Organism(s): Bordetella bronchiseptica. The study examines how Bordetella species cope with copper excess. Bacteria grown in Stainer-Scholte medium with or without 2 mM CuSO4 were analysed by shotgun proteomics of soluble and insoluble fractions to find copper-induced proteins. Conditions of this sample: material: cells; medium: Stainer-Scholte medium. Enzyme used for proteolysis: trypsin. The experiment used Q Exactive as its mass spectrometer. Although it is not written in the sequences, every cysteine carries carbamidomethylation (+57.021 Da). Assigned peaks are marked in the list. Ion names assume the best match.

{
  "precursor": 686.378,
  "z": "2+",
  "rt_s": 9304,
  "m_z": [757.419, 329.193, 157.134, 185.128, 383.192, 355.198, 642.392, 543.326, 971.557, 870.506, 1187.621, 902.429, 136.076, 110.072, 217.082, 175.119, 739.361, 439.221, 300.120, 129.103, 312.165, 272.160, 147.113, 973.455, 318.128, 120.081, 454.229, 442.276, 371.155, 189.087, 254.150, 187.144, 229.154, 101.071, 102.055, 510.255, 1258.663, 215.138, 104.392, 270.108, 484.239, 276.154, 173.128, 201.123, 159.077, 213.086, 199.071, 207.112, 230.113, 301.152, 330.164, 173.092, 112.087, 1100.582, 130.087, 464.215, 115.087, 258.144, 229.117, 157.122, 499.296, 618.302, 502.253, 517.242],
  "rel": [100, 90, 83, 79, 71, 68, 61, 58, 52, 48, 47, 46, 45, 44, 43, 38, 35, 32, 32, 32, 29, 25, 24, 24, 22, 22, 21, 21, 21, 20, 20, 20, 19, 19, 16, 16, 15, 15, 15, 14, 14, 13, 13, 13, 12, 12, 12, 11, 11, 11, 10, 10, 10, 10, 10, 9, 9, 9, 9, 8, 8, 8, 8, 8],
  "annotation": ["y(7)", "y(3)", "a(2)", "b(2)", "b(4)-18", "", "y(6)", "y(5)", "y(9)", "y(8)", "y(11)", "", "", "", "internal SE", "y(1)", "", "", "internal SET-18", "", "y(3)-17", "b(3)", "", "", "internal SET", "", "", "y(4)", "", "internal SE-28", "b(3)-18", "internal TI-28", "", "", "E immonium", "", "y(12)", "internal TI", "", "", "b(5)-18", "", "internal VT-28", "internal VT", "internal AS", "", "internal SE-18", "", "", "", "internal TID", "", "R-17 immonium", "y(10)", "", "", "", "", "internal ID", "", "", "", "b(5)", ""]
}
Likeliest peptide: LASETIDVTLPGR
How sure: almost certain, 99%
PTMs: none | Theoretical neutral mass: 1370.7405 Da | Intensity explained: 64% | Bonds covered: 11 of 12 | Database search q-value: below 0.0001 | Organism: Bordetella bronchiseptica | Stretches of unproven order: P11-G12